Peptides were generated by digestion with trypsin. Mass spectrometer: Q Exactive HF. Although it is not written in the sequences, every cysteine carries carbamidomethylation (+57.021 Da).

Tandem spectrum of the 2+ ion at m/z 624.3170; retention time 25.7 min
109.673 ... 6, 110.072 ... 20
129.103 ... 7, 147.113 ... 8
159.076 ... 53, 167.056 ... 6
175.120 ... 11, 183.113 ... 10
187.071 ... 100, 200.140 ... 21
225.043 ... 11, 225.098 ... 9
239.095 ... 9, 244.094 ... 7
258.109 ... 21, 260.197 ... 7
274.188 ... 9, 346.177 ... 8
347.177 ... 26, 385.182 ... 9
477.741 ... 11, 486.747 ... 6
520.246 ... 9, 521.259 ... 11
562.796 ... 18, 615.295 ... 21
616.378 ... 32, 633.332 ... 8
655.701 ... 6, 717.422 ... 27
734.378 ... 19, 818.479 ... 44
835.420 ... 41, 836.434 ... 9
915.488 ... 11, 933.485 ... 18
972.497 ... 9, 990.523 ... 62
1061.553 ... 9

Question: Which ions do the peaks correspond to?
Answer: 175.120: y1 | 274.188: y2 | 616.378: y5 | 717.422: y6 | 818.479: y7 | 990.523: y9 | 1061.553: y10 | 187.071: b2 | 258.109: b3 | 915.488: y8-H2O | 972.497: y9-H2O | 159.076: a2 | 244.094: internal-AGD

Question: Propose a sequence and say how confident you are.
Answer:
1. DAAGDTTTQIVR | almost certain

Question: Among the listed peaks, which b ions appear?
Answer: b2 and b3.

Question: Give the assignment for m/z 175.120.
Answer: m/z 175.120 is identified as y1, representing the last residue (R), charge 1+.

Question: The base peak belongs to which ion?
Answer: That peak, m/z 187.071, is b2: the first 2 residues (DA), charge 1+.

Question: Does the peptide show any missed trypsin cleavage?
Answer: None.